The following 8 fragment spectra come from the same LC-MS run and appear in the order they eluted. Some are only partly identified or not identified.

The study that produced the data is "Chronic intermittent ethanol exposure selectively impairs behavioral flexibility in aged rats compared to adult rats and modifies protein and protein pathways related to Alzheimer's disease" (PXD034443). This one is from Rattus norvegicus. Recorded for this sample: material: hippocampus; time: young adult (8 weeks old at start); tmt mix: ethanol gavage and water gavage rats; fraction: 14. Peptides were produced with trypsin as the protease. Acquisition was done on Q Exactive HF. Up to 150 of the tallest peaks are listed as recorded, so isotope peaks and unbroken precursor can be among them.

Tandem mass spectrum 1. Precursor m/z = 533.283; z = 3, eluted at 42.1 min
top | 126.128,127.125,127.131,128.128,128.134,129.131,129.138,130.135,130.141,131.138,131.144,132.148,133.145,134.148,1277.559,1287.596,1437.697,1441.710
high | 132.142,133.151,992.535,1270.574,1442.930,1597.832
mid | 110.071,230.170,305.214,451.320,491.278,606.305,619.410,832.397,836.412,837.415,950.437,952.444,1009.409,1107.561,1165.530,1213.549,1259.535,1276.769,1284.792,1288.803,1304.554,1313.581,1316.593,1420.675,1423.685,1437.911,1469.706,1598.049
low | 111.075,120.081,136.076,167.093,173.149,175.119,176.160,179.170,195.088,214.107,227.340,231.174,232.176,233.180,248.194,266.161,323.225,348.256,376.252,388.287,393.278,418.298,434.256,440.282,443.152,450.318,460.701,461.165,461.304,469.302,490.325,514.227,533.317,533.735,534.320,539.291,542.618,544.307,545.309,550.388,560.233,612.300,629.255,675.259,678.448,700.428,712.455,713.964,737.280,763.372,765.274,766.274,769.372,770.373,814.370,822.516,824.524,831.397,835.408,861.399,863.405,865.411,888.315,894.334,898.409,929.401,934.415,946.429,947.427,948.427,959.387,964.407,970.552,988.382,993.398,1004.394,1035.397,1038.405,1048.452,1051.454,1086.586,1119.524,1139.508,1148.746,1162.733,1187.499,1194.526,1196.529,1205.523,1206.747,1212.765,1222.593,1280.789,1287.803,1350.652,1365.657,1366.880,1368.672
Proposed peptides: unknown

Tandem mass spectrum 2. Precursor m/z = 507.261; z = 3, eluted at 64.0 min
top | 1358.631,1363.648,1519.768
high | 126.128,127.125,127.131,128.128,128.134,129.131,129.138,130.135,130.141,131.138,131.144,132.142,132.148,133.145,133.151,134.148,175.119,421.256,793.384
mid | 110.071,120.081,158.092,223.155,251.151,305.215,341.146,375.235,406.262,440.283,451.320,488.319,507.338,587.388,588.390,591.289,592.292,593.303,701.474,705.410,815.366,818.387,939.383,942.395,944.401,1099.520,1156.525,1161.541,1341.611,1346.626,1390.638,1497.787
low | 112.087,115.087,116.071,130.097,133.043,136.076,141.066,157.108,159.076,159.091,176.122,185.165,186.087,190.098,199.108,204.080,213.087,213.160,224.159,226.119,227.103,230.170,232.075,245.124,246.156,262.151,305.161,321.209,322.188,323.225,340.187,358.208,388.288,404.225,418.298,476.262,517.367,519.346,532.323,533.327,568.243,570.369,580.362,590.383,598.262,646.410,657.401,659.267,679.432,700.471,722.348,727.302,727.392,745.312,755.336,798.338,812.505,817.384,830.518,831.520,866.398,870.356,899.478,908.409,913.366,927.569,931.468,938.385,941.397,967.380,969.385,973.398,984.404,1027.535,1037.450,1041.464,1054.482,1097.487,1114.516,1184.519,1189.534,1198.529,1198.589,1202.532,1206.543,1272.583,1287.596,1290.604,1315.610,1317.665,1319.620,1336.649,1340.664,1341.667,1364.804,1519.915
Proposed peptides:
1) (+304.21)-TLADAEGDVFR and a sodium ion in place of a proton (+21.982 Da), position not fixed by the fragments [probable]
Ion assignments: imm(R-NH3) (112.087), imm(F) (120.081), reporter ion (126.128), reporter ion (127.125), reporter ion (127.131), reporter ion (128.128), reporter ion (128.134), reporter ion (129.131), reporter ion (129.138), reporter ion (130.135), reporter ion (130.141), reporter ion (131.138), reporter ion (131.144), reporter ion (132.142), reporter ion (132.148), reporter ion (133.145), reporter ion (133.151), reporter ion (134.148), y1-H2O (157.108), y1-NH3 (158.092), y1 (175.119), y1 isotope (176.122), y2-NH3 (305.161), intact tag (305.215), y2 (322.188), y3-NH3 (404.225), b1 (406.262), y3 (421.256), b2 (519.346), b3 (590.383), y5 (593.303), y6 (722.348), b4 (727.392), y7 (793.384), y8-NH3 (913.366), y9-NH3 (984.404), y10-NH3 (1097.487), b8 (1099.520), y10 (1114.516), b9 (1198.589), precursor (1519.768)

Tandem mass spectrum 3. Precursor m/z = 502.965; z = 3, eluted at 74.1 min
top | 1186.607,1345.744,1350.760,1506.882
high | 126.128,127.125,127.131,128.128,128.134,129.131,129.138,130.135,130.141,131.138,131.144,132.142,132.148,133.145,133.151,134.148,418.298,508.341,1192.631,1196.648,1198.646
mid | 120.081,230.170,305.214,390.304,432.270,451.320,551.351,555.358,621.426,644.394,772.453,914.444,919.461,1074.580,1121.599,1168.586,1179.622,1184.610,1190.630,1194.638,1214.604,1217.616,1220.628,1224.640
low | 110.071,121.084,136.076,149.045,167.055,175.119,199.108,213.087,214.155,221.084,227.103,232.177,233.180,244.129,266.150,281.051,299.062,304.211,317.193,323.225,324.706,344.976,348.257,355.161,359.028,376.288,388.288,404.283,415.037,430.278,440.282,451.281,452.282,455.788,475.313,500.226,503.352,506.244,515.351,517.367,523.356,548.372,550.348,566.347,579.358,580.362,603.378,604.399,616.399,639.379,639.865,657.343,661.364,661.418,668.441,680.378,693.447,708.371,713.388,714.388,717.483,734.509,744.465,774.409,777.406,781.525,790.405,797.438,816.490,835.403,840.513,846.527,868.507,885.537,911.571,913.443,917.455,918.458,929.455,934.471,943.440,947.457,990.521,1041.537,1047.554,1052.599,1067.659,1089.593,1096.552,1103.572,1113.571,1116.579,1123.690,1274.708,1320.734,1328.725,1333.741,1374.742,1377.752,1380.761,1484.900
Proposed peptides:
1) (+304.21)-LVSLEMGK(+304.21) with a sodium ion in place of a proton (+21.982 Da); the site is not settled [uncertain]
Ion assignments: reporter ion (126.128), reporter ion (127.125), reporter ion (127.131), reporter ion (128.128), reporter ion (128.134), reporter ion (129.131), reporter ion (129.138), reporter ion (130.135), reporter ion (130.141), reporter ion (131.138), reporter ion (131.144), reporter ion (132.142), reporter ion (132.148), reporter ion (133.145), reporter ion (133.151), reporter ion (134.148), intact tag (305.214), a1 (390.304), b1 (418.298), y1 (451.320), y2 (508.341), b2 (517.367), b3 (604.399), y3 (639.379), b4 (717.483), y4 (790.405), a5 (840.513), b5 (868.507), y6 (990.521), y7 (1089.593), precursor (1506.882)

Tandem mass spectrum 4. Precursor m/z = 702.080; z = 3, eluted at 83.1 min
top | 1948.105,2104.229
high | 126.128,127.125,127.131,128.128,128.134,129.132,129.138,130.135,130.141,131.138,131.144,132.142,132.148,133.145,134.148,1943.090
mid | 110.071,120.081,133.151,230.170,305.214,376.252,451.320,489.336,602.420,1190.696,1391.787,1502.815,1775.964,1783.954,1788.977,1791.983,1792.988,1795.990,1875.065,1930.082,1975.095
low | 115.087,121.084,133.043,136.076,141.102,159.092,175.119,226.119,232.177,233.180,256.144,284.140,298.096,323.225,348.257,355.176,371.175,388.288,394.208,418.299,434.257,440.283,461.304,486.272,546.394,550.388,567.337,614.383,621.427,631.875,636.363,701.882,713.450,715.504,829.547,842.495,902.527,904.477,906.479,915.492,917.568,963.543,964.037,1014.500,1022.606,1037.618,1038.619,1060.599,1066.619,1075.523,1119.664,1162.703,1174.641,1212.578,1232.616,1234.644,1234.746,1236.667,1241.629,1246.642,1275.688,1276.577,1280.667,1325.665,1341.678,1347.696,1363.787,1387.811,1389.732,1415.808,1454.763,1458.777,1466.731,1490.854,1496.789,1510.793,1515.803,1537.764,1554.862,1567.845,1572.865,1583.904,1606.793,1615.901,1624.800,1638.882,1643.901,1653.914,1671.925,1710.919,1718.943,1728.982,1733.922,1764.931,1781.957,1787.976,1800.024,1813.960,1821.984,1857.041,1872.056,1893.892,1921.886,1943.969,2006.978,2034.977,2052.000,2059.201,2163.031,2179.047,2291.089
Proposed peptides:
1) (+304.21)-ALIINTNPVEVYK(+304.21) and a sodium ion in place of a proton (+21.982 Da), position not fixed by the fragments [uncertain]
Ion assignments: reporter ion (126.128), reporter ion (127.125), reporter ion (127.131), reporter ion (128.128), reporter ion (128.134), reporter ion (129.132), reporter ion (129.138), reporter ion (130.135), reporter ion (130.141), reporter ion (131.138), reporter ion (131.144), reporter ion (132.142), reporter ion (132.148), reporter ion (133.145), reporter ion (133.151), reporter ion (134.148), imm(Y) (136.076), intact tag (305.214), a1 (348.257), b1 (376.252), y1 (451.320), b2 (489.336), b3 (602.420), y2 (614.383), y3 (713.450), b4 (715.504), b5 (829.547), y5 (963.543), y6 (1060.599), y7 (1174.641), y8 (1275.688), a10 (1363.787), y9 (1389.732), b10 (1391.787), b11 (1490.854), y10 (1502.815), y11 (1615.901), b12 (1653.914), y12 (1728.982), precursor (2104.229)

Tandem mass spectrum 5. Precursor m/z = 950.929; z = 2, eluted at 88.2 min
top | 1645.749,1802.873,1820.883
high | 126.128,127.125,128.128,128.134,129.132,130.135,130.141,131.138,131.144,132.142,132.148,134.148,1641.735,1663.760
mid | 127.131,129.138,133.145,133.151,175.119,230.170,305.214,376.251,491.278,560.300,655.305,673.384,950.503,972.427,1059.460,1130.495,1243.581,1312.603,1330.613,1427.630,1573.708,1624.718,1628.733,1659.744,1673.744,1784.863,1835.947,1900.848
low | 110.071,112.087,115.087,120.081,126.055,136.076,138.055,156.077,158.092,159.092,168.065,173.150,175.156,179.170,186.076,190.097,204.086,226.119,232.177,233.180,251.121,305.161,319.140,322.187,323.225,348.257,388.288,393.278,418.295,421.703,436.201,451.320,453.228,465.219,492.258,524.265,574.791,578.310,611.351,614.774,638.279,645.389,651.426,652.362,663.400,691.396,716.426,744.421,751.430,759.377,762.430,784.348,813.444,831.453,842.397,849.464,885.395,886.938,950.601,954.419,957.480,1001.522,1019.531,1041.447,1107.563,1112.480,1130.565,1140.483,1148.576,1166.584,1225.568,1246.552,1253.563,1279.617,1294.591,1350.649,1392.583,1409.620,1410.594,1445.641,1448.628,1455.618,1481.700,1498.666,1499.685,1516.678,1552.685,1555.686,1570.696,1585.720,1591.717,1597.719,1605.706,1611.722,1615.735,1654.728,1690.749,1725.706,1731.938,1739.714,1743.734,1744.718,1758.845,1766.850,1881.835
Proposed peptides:
1) (+304.21)-ADS(+79.97)LASSTEMAMFR [secure]
Ion assignments: imm(R-NH3) (112.087), imm(F) (120.081), reporter ion (126.128), reporter ion (127.125), reporter ion (127.131), reporter ion (128.128), reporter ion (128.134), reporter ion (129.132), reporter ion (129.138), reporter ion (130.135), reporter ion (130.141), reporter ion (131.138), reporter ion (131.144), reporter ion (132.142), reporter ion (132.148), reporter ion (133.145), reporter ion (133.151), reporter ion (134.148), y1-NH3 (158.092), y1 (175.119), y2-NH3 (305.161), intact tag (305.214), y2 (322.187), a1 (348.257), b1 (376.251), y3-NH3 (436.201), y3 (453.228), b2 (491.278), y4 (524.265), b3-H3PO4 (560.300), y5-NH3 (638.279), y5 (655.305), b4-H3PO4 (673.384), b5-H3PO4 (744.421), y6 (784.348), b6-H3PO4 (831.453), b5 (842.397), y7 (885.395), y8-H2O (954.419), y8 (972.427), b8-H3PO4 (1019.531), y9-H2O (1041.447), y9 (1059.460), y10-H2O (1112.480), y10 (1130.495), b9-H3PO4 (1148.576), y11-H2O (1225.568), y11 (1243.581), b9 (1246.552), b10-H3PO4 (1279.617), y12-H3PO4 (1312.603), b11-H3PO4 (1350.649), y13-H3PO4 (1427.630), b11 (1448.628), b12-H3PO4 (1481.700), precursor (1900.848)

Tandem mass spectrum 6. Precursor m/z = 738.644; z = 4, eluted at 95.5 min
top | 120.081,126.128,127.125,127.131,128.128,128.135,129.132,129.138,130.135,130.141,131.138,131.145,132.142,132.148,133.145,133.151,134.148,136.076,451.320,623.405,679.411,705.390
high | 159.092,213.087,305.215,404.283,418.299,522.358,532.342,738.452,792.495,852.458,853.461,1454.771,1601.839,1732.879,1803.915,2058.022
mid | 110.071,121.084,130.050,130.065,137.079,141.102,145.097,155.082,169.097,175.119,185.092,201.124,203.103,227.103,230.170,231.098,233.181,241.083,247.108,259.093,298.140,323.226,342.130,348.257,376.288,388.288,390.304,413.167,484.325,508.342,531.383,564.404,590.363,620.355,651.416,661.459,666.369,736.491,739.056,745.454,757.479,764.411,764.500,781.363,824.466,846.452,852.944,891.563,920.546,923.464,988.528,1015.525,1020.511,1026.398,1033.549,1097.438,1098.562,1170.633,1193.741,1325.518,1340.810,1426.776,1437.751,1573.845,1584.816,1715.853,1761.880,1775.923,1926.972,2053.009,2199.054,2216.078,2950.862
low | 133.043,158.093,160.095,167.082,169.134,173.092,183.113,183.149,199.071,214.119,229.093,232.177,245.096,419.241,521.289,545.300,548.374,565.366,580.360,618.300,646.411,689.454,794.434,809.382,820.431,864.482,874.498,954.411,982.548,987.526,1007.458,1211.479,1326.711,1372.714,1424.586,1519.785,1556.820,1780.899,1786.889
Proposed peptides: no reliable match

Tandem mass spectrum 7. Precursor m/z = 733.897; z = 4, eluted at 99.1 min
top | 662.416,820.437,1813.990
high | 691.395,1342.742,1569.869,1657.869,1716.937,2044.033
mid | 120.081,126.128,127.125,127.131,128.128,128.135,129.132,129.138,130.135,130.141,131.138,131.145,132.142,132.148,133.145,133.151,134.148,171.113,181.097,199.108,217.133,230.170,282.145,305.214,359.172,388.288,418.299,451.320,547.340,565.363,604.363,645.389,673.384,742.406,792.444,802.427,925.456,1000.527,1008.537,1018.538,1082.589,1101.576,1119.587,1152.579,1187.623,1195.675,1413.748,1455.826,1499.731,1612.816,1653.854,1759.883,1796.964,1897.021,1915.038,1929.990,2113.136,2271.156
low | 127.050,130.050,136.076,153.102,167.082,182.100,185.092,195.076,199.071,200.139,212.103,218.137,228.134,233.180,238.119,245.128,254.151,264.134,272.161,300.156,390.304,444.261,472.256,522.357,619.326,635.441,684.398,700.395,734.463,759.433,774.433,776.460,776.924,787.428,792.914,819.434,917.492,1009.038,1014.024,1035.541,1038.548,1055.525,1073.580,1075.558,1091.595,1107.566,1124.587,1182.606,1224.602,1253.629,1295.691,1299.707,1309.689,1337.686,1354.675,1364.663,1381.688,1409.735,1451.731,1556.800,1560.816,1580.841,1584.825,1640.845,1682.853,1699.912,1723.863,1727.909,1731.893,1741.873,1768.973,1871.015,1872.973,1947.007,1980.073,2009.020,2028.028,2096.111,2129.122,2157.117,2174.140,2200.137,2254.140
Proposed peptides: none found

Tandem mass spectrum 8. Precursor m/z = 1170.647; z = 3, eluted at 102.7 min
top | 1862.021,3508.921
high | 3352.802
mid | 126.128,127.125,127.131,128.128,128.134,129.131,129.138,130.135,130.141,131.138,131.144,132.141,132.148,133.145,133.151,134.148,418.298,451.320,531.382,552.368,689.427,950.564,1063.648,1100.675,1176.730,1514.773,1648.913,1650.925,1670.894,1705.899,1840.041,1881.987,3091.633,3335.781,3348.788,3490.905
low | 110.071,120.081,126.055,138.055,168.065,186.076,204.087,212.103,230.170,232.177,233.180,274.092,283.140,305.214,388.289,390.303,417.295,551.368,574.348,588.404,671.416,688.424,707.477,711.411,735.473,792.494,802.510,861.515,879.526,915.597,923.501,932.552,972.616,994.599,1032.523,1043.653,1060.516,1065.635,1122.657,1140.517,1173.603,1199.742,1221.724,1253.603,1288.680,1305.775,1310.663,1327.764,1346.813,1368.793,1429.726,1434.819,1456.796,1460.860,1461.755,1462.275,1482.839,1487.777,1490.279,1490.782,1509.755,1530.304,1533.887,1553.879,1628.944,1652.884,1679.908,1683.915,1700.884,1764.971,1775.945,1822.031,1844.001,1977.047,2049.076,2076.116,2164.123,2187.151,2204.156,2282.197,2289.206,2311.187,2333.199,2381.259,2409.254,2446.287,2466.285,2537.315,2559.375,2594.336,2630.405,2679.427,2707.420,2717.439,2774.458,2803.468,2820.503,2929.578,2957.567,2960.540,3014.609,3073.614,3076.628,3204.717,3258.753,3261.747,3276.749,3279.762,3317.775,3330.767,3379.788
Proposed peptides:
1) (+304.21)-IIGFGSALLEEVDPNPANFVGAGIIHTK(+304.21) with a sodium ion in place of a proton (+21.982 Da); the site is not settled [probable]
Ion assignments: imm(H) (110.071), imm(F) (120.081), reporter ion (126.128), reporter ion (127.125), reporter ion (127.131), reporter ion (128.128), reporter ion (128.134), reporter ion (129.131), reporter ion (129.138), reporter ion (130.135), reporter ion (130.141), reporter ion (131.138), reporter ion (131.144), reporter ion (132.141), reporter ion (132.148), reporter ion (133.145), reporter ion (133.151), reporter ion (134.148), int(NPA) (283.140), intact tag (305.214), a1 (390.303), b1 (418.298), y1 (451.320), b2 (531.382), y2 (552.368), b3 (588.404), y3-H2O (671.416), y3 (689.427), a4 (707.477), b4 (735.473), b5 (792.494), y4 (802.510), b6-H2O (861.515), b6 (879.526), y5 (915.597), b7-H2O (932.552), b7 (950.564), y6 (972.616), y7 (1043.653), b8 (1063.648), y8 (1100.675), b9 (1176.730), y9 (1199.742), b10 (1305.775), y10 (1346.813), b11 (1434.819), y11 (1460.860), y25 2+ (1461.755), y26 2+ (1490.279), y26 2+ isotope (1490.782), b27 2+ (1530.304), b12 (1533.887), y13 (1628.944), b13-H2O (1652.884), b13 (1670.894), y15-H2O (1822.031), y15 (1840.041), b15 (1881.987), y16 (1977.047), y17 (2076.116), b18 (2164.123), y18-H2O (2187.151), b19 (2311.187)